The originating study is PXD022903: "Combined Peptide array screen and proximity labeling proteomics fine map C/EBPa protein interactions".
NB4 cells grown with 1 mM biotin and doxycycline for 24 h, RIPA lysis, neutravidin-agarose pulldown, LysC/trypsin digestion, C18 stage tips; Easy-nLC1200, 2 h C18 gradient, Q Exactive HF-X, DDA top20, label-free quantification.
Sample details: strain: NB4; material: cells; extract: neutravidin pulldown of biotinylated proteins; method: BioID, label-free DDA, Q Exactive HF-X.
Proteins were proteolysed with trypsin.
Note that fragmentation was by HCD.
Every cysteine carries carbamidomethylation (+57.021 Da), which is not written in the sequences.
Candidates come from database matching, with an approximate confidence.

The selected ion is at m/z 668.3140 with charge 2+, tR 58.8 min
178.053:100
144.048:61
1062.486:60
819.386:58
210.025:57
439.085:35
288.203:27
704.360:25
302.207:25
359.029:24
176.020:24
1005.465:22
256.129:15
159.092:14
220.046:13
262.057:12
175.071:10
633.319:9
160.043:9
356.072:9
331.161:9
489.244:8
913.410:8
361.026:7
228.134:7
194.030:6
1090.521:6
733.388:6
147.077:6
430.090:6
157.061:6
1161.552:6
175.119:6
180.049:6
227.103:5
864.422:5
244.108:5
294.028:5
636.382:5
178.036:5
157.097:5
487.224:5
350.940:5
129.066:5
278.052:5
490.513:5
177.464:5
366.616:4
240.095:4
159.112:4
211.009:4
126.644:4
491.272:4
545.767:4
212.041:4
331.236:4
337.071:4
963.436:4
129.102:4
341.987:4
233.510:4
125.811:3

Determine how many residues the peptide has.
A total of 12 residues.

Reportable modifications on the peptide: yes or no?
Negative.

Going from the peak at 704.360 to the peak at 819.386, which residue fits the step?
Gap 115.026: aspartate (D), residue mass 115.027.

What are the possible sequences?
- SSVGWDATEDLR [99%]

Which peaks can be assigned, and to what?
147.077 (a2), 157.061 (b2-H2O), 159.092 (imm(W)), 175.071 (b2), 175.119 (y1), 256.129 (b3-H2O), 288.203 (y2), 331.161 (b4), 633.319 (y5), 704.360 (y6), 819.386 (y7), 1005.465 (y8), 1062.486 (y9), 1161.552 (y10)
Likely co-fragmented peptide: DNTRPGANSPEMWSEAIK, 3+, precursor 668.32. Ions: 331.236 (y3), 487.224 (b4), 733.388 (y6), 913.410 (b9), 1090.521 (y9)